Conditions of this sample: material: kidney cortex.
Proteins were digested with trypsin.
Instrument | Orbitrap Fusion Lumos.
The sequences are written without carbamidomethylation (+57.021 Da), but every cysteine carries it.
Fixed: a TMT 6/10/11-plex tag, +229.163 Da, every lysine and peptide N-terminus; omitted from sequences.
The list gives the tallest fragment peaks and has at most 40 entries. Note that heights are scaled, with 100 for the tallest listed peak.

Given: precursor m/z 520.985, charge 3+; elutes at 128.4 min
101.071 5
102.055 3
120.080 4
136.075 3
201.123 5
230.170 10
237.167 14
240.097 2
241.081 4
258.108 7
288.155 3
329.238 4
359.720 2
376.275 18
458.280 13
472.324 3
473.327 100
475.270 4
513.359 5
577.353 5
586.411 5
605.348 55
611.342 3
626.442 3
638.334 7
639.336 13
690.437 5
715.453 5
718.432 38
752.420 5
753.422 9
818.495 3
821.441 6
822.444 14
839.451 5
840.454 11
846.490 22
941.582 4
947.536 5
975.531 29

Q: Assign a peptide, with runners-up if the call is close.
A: VEFIQELPK, 99%

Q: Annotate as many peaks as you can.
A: immonium Q at 101.071, immonium E at 102.055, immonium F at 120.080, cleaved tag at 230.170, y(2)²⁺ at 237.167, QE-H2O internal at 240.097, QE internal at 258.108, b(1) at 329.238, y(1) at 376.275, b(2) at 458.280, y(2) at 473.327, a(3) at 577.353, y(3) at 586.411, b(3) at 605.348, a(4) at 690.437, y(4) at 715.453, b(4) at 718.432, a(5) at 818.495, b(5) at 846.490, a(6) at 947.536, b(6) at 975.531